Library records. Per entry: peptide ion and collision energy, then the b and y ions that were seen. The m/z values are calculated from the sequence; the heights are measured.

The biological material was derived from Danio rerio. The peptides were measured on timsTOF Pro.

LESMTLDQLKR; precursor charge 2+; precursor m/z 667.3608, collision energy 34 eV
> 243.134:49% = b2
> 303.214:25% = y2
> 330.166:46% = b3
> 416.298:24% = y3
> 461.206:27% = b4
> 544.357:27% = y4
> 659.383:100% = y5
> 675.338:35% = b6
> 772.468:46% = y6
> 790.365:29% = b7
> 873.515:52% = y7
> 1004.556:13% = y8
> 1091.588:25% = y9
> 1220.630:12% = y10

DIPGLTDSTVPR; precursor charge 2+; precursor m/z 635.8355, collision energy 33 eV
> 229.118:47% = b2
> 272.172:62% = y2
> 371.240:58% = y3
> 383.193:62% = b4
> 472.288:47% = y4
> 496.277:24% = b5
> 559.320:77% = y5
> 597.324:9% = b6
> 674.347:67% = y6
> 775.394:100% = y7
> 888.479:25% = y8
> 945.500:41% = y9
> 999.499:22% = b10
> 1042.553:73% = y10

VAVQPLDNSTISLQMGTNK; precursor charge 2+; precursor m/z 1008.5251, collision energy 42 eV
> 261.156:46% = y2
> 270.181:39% = b3
> 362.203:37% = y3
> 398.240:100% = b4
> 419.225:43% = y4
> 495.293:10% = b5
> 550.265:48% = y5
> 608.377:42% = b6
> 678.324:25% = y6
> 723.404:32% = b7
> 791.408:8% = y7
> 837.446:10% = b8
> 878.440:60% = y8
> 924.479:37% = b9
> 991.524:42% = y9
> 1025.526:17% = b10
> 1092.572:37% = y10
> 1138.610:11% = b11
> 1179.604:8% = y11
> 1618.811:25% = y15

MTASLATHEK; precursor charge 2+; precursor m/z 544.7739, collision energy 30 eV
> 276.155:48% = y2
> 391.165:22% = b4
> 413.214:65% = y3
> 514.262:100% = y4
> 585.299:96% = y5
> 698.383:51% = y6
> 785.415:26% = y7
> 813.392:34% = b8
> 856.452:92% = y8
> 957.500:41% = y9

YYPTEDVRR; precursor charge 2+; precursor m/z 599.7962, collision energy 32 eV
> 327.134:57% = b2
> 331.220:48% = y2
> 424.187:52% = b3
> 430.288:100% = y3
> 525.234:26% = b4
> 545.315:53% = y4
> 654.277:12% = b5
> 674.358:76% = y5
> 775.406:88% = y6
> 872.458:64% = y7
> 1024.473:27% = b8

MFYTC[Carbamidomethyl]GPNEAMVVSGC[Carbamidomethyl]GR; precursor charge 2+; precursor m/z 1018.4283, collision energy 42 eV
> 279.116:66% = b2
> 442.180:39% = b3
> 449.193:95% = y4
> 536.225:100% = y5
> 543.227:67% = b4
> 635.293:54% = y6
> 703.258:18% = b5
> 734.361:92% = y7
> 760.279:39% = b6
> 857.332:77% = b7
> 865.402:48% = y8
> 936.439:62% = y9
> 1065.482:49% = y10
> 1100.418:57% = b9
> 1276.577:18% = y12
> 1302.495:15% = b11
> 1333.599:16% = y13
> 1401.564:38% = b12
> 1500.632:36% = b13

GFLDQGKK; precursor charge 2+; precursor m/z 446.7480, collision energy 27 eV
> 275.208:12% = y2
> 332.229:5% = y3
> 433.208:11% = b4
> 460.288:16% = y4
> 561.267:17% = b5
> 575.315:46% = y5
> 618.288:8% = b6
> 688.399:100% = y6
> 746.383:3% = b7

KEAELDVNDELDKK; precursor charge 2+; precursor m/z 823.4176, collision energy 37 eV
> 258.145:27% = b2
> 275.208:35% = y2
> 329.182:100% = b3
> 390.235:65% = y3
> 458.225:65% = b4
> 503.319:48% = y4
> 571.309:43% = b5
> 632.361:90% = y5
> 686.336:30% = b6
> 747.388:49% = y6
> 785.404:11% = b7
> 861.431:24% = y7
> 960.500:15% = y8
> 1014.474:27% = b9
> 1075.527:16% = y9
> 1143.516:27% = b10
> 1371.627:11% = b12
> 1499.722:41% = b13
> 1517.733:13% = y13